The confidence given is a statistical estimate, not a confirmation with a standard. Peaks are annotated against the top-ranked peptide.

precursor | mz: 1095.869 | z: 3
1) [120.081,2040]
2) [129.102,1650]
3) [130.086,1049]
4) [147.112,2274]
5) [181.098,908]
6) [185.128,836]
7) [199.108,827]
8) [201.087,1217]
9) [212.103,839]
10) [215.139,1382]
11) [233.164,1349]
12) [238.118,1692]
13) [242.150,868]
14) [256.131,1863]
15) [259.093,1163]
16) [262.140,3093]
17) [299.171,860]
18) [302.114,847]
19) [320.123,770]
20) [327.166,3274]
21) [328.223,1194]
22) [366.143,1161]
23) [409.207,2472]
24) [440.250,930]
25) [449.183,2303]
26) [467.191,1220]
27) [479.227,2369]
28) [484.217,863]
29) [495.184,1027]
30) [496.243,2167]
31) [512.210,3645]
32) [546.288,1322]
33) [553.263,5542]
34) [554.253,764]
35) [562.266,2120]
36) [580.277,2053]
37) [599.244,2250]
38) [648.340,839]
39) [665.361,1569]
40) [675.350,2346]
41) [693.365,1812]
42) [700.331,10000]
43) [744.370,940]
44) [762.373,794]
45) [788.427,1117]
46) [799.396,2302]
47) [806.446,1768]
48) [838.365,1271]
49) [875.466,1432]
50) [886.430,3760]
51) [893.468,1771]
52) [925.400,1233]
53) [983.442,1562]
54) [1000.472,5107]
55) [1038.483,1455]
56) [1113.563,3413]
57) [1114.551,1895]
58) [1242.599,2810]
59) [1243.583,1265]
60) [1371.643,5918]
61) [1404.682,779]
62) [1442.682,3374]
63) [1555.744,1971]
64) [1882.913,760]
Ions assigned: 120.081 [imm F]; 129.102 [y1-H2O]; 130.086 [y1-NH3]; 147.112 [y1]; 181.098 [PT-H2O internal]; 185.128 [AL internal]; 199.108 [PT internal]; 201.087 [AE internal]; 212.103 [PN internal]; 215.139 [TL internal]; 233.164 [a2]; 238.118 [PTG-H2O internal]; 242.150 [GAL internal]; 256.131 [PTG internal]; 259.093 [EE internal]; 262.140 [y2]; 302.114 [W(diox)T-H2O internal]; 320.123 [W(diox)T internal]; 327.166 [PTGA internal]; 328.223 [TLL internal]; 366.143 [FW(diox) internal]; 409.207 [y3]; 440.250 [PTGAL internal]; 449.183 [FW(diox)T-H2O internal]; 467.191 [FW(diox)T internal]; 479.227 [b3]; 496.243 [y4]; 512.210 [PNGGGE internal]; 553.263 [y5]; 562.266 [b4-H2O]; 580.277 [b4]; 675.350 [b5-H2O]; 693.365 [b5]; 700.331 [y6]; 788.427 [b6-H2O]; 799.396 [y7]; 806.446 [b6]; 875.466 [b7-H2O]; 886.430 [y8]; 893.468 [b7]; 983.442 [y9-NH3]; 1000.472 [y9]; 1113.563 [y10]; 1242.599 [y11]; 1371.643 [y12]; 1404.682 [b13]; 1442.682 [y13]
Best match: LFW(diox)TLLSPNGGGEPTGALAEEINSVFGSFDK
Estimated confidence: 85%
Close rivals: another sequence or form, 15%
PTMs: dioxidation on W3 | Intensity explained: 83% | Bond coverage: 19 of 30 | Protein match: Superoxide dismutase [Mn] (sodA, P54375) | Position in protein: 84-114 | Measured neutral mass: 3284.585 Da | Order not shown by the fragments: L1-W3, P8-E13, P14-L18

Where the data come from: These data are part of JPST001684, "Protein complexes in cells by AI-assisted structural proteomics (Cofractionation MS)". The sample was taken from Bacillus subtilis subsp. subtilis str. 168. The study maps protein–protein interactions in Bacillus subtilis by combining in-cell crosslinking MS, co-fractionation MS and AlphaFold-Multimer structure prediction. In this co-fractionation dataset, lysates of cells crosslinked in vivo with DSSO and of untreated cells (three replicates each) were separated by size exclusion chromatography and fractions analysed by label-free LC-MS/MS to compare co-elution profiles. Conditions of this sample: strain: 168. Enzymatic digestion was performed using trypsin. The instrument in this experiment was Q Exactive.